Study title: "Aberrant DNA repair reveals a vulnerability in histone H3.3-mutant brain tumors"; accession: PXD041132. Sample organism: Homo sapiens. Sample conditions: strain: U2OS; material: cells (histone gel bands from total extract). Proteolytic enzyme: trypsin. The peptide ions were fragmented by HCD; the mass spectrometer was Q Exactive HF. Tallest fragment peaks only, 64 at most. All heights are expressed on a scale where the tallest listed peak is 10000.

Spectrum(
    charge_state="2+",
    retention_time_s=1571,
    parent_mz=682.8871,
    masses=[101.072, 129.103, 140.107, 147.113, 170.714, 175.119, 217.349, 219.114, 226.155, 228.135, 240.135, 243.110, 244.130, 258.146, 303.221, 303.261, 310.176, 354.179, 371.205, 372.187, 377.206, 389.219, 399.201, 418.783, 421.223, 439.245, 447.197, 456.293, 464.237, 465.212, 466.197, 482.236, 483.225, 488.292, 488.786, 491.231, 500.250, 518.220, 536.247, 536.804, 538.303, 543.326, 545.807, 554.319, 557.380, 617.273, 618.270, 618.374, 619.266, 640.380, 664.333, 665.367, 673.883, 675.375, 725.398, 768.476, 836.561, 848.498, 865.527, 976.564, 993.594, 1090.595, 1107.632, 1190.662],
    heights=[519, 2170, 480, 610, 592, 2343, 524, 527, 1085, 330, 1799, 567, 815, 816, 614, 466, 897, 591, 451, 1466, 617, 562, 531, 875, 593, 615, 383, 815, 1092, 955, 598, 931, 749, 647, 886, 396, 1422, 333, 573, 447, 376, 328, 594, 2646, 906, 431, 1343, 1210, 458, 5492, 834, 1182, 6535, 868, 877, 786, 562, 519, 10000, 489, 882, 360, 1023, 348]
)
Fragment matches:
m/z 175.12: y1 +R
m/z 456.29: y3 +PK(prop)
m/z 543.33: y4 +S
m/z 640.38: y5 +P
m/z 768.48: y6 +K
m/z 865.53: y7 +P
m/z 993.59: y8 +Q
m/z 1107.63: y9 +N
m/z 554.32: y9 2+
m/z 618.37: y10 2+ +K
m/z 258.15: b2 +EK
m/z 372.19: b3 +N
m/z 500.25: b4 +Q
m/z 725.40: b6 +PK
m/z 1190.66: b10
m/z 848.50: y7-NH3
m/z 976.56: y8-NH3
m/z 488.29: y8-H2O 2+
m/z 488.79: y8-NH3 2+
m/z 1090.60: y9-NH3
m/z 545.81: y9-NH3 2+
m/z 240.14: b2-H2O
m/z 354.18: b3-H2O
m/z 482.24: b4-H2O
m/z 483.23: b4-NH3
m/z 673.88: prec-H2O 2+
m/z 226.16: int. PK
m/z 243.11: int. NQ
m/z 371.21: int. KNQ
m/z 101.07: imm(Q)
Sequence: EKNQPKPSPK(prop)R, 0.90
Modified residues: propionylation on K10
Chemical formula: C59H101N19O18
Explained intensity: 67%
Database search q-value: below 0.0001
Protein: Alpha-2-macroglobulin receptor-associated protein (LRPAP1, P30533)
Stretches of unproven order: P9-K10